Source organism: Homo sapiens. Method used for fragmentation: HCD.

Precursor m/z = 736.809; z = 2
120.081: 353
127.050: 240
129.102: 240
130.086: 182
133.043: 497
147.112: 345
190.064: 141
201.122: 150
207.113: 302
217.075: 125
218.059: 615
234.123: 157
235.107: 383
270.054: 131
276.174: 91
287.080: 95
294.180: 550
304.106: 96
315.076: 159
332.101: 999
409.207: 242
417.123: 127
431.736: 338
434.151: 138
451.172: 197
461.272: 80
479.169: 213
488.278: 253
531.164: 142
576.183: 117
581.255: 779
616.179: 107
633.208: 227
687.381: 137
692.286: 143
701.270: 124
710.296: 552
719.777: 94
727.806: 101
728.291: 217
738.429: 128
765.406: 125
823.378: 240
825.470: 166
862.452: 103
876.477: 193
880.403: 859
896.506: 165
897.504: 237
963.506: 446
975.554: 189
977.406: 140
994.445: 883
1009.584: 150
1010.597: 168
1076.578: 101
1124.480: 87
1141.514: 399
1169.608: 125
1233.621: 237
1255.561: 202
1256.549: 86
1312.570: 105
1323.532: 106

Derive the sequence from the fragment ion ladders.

A neutral mass of 1471.603 Da follows from the precursor at m/z 736.809 with charge 2+.

y series, reading in from the C-terminus, initial value water plus a proton (19.018):
y1 147.112: +128.094 = K
y2 294.180: +147.068 = F
y3 409.207: +115.027 = D
y5 581.255: +172.048 = a gap, perhaps D + G
y6 710.296: +129.041 = E
y7 823.378: +113.082 = L/I
y8 880.403: +57.025 = G
y9 994.445: +114.042 = N
y10 1141.514: +147.069 = F
y11 1255.561: +114.047 = N
y12 1312.570: +57.009 = G
Whole peptide (MH+) minus the last y ion: 160.04 = C(+57.02)

Stepping through the b ions from the N-terminus, beginning from a proton (1.007):
b2 218.059: +217.052 = a gap, perhaps C(+57.02) + G
b3 332.101: +114.042 = N
b4 479.169: +147.068 = F

What the steps support is C(+57.02)GNFNGLE[172.048]DFK; they leave the rest open. L = Leu or Ile.

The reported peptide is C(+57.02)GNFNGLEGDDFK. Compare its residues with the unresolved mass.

Gap 172.048 -> GD (172.048)
Peptide mass: 1471.604 Da (calculated).

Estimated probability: 99%
Annotation:
- y1 +K, 147.112
- y2 +F, 294.180
- y3 +D, 409.207
- y5 +GD, 581.255
- y6 +E, 710.296
- y7 +L, 823.378
- y8 +G, 880.403
- y9 +N, 994.445
- y10 +F, 1141.514
- y11 +N, 1255.561
- y12 +G, 1312.570
- b2 +C(+57.02)G, 218.059
- b3 +N, 332.101
- b4 +F, 479.169
- y1-H2O, 129.102
- y1-NH3, 130.086
- y6-H2O, 692.286
- y10-NH3, 1124.480
- b3-NH3, 315.076
- b5-NH3, 576.183
- b6-NH3, 633.208
- a1, 133.043
- a2, 190.064
- a3, 304.106
- a4, 451.172
- p-H2O²⁺, 727.806
- p-NH3²⁺, 728.291
- internal EGDD, 417.123
- immonium F, 120.081